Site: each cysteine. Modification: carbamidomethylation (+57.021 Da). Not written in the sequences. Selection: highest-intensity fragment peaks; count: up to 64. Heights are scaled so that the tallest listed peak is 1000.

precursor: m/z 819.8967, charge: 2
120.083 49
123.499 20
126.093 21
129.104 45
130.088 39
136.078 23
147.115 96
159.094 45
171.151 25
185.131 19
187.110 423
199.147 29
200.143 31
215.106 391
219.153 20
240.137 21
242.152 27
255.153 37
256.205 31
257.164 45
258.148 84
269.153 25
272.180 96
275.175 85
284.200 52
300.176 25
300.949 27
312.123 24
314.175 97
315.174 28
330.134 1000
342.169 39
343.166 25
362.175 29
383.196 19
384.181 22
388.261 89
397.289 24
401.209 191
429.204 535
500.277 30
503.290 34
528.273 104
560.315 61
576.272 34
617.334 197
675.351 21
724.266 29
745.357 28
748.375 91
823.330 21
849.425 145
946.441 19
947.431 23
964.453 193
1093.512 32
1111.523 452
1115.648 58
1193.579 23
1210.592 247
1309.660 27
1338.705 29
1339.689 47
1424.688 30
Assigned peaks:
* 147.12 = y1 +K
* 275.18 = y2 +Q
* 388.26 = y3 +I
* 503.29 = y4 +D
* 560.32 = y5 +G
* 617.33 = y6 +G
* 748.38 = y7 +M
* 849.43 = y8 +T
* 964.45 = y9 +D
* 1111.52 = y10 +F
* 1210.59 = y11 +V
* 1309.66 = y12 +V
* 1424.69 = y13 +D
* 215.11 = b2 +DV
* 330.13 = b3 +D
* 429.20 = b4 +V
* 528.27 = b5 +V
* 129.10 = y1-H2O
* 130.09 = y1-NH3
* 257.16 = y2-H2O
* 258.15 = y2-NH3
* 946.44 = y9-H2O
* 947.43 = y9-NH3
* 1093.51 = y10-H2O
* 312.12 = b3-H2O
* 187.11 = a2
* 401.21 = a4
* 500.28 = a5
* 171.15 = int. VV-CO
* 199.15 = int. VV
* 242.15 = int. IQ
* 314.18 = int. VDV
* 343.17 = int. GGDI
* 362.18 = int. VFD
* 120.08 = immonium F
First choice: DVDVVFDTMGGDIQK (very strong)
Modified residues: none | Calculated monoisotopic mass: 1637.7607 Da | Cleavages seen: 13 of 14 | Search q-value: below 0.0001 | Residues whose order the peaks leave open: D1-V2

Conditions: The peptides come from proteins digested with trypsin. Data were collected with HCD fragmentation on Q Exactive HF-X.